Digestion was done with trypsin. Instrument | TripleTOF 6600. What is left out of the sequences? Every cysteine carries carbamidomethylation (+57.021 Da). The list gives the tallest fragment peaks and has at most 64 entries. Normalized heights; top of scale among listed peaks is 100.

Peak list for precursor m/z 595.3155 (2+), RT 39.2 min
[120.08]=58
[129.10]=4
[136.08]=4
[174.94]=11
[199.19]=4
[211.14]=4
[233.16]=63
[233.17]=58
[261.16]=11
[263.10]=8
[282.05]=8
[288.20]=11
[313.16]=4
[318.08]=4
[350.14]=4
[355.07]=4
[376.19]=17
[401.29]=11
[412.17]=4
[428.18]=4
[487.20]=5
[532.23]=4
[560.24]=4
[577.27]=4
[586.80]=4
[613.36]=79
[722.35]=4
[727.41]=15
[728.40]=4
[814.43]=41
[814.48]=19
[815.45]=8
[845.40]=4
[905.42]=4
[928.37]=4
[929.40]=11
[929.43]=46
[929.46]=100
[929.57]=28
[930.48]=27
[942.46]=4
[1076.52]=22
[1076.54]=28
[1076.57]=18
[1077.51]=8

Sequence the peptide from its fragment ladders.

The 2+ precursor at m/z 595.3155 corresponds to a neutral mass of 1188.616 Da.

Beginning at water plus a proton (19.018), read the y ions from the C-terminus:
y2 288.20: +269.18 = a gap consistent with L/I + R
y3 401.29: +113.09 = L/I
y5 613.36: +212.07 = a gap consistent with D + P
y6 727.41: +114.05 = N
y7 814.43: +87.02 = S
y8 929.46: +115.03 = D
y9 1076.54: +147.08 = F
Interval from the last y ion to the full peptide (MH+): 113.08 = L/I

Start at 1.007 (a proton) and follow the b series from the N-terminus:
b2 261.16: +260.15 = a gap consistent with F + L/I
b3 376.19: +115.03 = D
b5 577.27: +201.08 = a gap consistent with N + S

That gives LFDSN<gap 212.07>L<gap 269.18>; these steps do not settle the rest. Any L could be I.

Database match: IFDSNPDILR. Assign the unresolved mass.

The gap of 212.07 is PD, calculated 212.080.
The gap of 269.18 is LR, calculated 269.185.
Total: 1188.614 Da calculated, 1188.616 Da from the precursor.

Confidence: 99%
Ion assignments: imm. F = 120.08, a2 = 233.17, b2 = 261.16, FD internal = 263.10, y2 = 288.20, FDS internal = 350.14, b3 = 376.19, y3 = 401.29, b5-NH3 = 560.24, b5 = 577.27, precursor-NH3++ = 586.80, y5 = 613.36, y6 = 727.41, y6 isotope = 728.40, y7 = 814.43, y7 isotope = 815.45, y8 = 929.46, y8 isotope = 930.48, y9 = 1076.54